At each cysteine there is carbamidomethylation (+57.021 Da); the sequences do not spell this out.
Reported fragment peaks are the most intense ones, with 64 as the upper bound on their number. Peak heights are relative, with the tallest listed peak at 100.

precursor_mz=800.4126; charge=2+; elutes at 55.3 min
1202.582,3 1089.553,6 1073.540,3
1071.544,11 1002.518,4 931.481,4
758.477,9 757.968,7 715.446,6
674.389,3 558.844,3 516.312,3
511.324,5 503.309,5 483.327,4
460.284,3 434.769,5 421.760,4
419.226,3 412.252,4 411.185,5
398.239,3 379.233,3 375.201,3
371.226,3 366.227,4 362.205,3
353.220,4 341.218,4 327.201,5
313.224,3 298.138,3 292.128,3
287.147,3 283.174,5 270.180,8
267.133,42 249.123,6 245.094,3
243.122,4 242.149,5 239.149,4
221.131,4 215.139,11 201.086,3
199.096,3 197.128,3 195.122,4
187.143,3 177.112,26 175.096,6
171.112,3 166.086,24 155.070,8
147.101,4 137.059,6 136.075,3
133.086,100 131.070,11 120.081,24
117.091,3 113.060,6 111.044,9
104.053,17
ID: VGLAGLYQEASMLTF
How sure: 99%
Mods: none | Elemental formula: C73H114N16O22S | Monoisotopic mass: 1598.8014 Da | Precursor error: +5.8 ppm | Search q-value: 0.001
Peak identities: 104.053 [imm. M] | 120.081 [imm. F] | 136.075 [imm. Y] | 166.086 [y1] | 242.149 [internal GLA] | 249.123 [y2-H2O] | 267.133 [y2] | 270.180 [b3] | 313.224 [a4] | 341.218 [b4] | 362.205 [y3-H2O] | 398.239 [b5] | 483.327 [a6] | 511.324 [b6] | 674.389 [b7] | 931.481 [b9] | 1002.518 [b10] | 1071.544 [b11-H2O] | 1089.553 [b11] | 1202.582 [y10]

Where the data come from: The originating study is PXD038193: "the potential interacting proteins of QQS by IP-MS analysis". Source species: Arabidopsis thaliana. Recorded for this sample: material: anthers; time: flower stage 12-15; genotype: QQS overexpression (35S:QQS-Flag); extract: anti-FLAG immunoprecipitation. Proteolysis: trypsin. Which instrument and fragmentation? LTQ and HCD.